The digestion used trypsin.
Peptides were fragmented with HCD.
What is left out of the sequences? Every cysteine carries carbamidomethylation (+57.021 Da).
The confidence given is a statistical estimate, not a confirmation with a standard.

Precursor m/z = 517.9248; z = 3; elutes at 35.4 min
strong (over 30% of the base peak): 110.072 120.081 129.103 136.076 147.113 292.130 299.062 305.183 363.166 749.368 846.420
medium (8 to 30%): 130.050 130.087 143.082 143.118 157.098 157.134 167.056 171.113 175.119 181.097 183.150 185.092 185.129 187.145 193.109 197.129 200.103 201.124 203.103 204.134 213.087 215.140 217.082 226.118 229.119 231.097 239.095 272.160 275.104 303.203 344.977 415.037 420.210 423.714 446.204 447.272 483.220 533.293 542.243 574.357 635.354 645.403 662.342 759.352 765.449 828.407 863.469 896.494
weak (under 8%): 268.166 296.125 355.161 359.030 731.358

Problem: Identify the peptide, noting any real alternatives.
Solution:
- YQALTEPSELDTGK (99%)

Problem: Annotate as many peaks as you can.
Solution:
  129.103 y(1)-H2O
  130.087 y(1)-NH3
  136.076 immonium Y
  147.113 y(1)
  157.098 int(PS-CO)
  157.134 int(AL-CO)
  185.092 int(PS)
  185.129 int(AL)
  187.145 int(LT-CO)
  197.129 int(LT-H2O)
  200.103 int(QA)
  201.124 int(LD-CO)
  203.103 int(TE-CO)
  204.134 y(2)
  213.087 int(TE-H2O)
  215.140 int(LT)
  217.082 int(SE)
  229.119 int(LD)
  231.097 int(TE)
  275.104 b(2)-NH3
  292.130 b(2)
  305.183 y(3)
  363.166 b(3)
  420.210 y(4)
  423.714 y(8)++
  533.293 y(5)
  542.243 int(PSELD)
  662.342 y(6)
  731.358 y(7)-H2O
  749.368 y(7)
  828.407 y(8)-H2O
  846.420 y(8)

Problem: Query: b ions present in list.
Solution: b2 and b3.

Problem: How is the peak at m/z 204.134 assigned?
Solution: That peak, m/z 204.134, is y(2): the last 2 residues (GK), charge 1+.